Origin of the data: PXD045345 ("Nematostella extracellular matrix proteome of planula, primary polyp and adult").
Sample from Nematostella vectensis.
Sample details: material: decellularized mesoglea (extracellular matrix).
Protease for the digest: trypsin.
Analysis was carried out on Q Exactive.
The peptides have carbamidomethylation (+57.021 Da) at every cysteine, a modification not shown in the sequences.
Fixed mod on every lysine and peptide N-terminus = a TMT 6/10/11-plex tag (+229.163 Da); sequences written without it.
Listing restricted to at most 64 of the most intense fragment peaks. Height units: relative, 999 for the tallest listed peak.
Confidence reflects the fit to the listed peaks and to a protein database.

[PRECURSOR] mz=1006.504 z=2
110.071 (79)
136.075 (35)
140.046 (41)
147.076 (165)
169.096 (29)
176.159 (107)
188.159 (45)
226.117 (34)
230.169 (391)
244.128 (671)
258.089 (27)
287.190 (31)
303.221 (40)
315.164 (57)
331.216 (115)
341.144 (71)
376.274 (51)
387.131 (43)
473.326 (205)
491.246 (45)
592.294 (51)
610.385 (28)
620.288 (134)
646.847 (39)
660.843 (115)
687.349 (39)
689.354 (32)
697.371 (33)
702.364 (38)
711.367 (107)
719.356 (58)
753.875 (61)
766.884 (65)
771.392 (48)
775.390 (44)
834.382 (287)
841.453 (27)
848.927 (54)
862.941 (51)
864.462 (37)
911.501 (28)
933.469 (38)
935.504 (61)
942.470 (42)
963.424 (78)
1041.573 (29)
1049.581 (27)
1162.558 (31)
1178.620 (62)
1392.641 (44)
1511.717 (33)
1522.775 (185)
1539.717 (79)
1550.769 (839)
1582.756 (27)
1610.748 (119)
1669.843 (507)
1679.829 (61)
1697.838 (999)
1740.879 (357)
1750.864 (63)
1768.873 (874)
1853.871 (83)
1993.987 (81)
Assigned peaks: y1 = 147.076; y2 = 244.128; y3 = 315.164; y7 = 1049.581; y8 = 1178.620; b1 = 331.216; b2 = 491.246; b3 = 620.288; b4 = 719.356; b5 = 834.382; b6 = 963.424; b7(2+) = 660.843; b8(2+) = 711.367; b9 = 1550.769; b10 = 1697.838; b11 = 1768.873; b12(2+) = 933.469; y2-18 = 226.117; b8-18(2+) = 702.364; b9-18(2+) = 766.884; b10-18 = 1679.829; b11-18 = 1750.864; a1 = 303.221; a3 = 592.294; a9 = 1522.775; a10 = 1669.843; a11 = 1740.879; internal AP = 169.096; whole tag = 230.169
Ranked matches:
1. TCEVDEKTEFAPQ	almost certain, 99%
Modified residues: only the fixed ones
Elemental formula: C81[13C]8H140N18[15N]2O30S
Calculated monoisotopic mass: 2010.9974 Da
Explained intensity: 77%
Backbone bonds with an ion: 12 of 12
Order taken from the database: none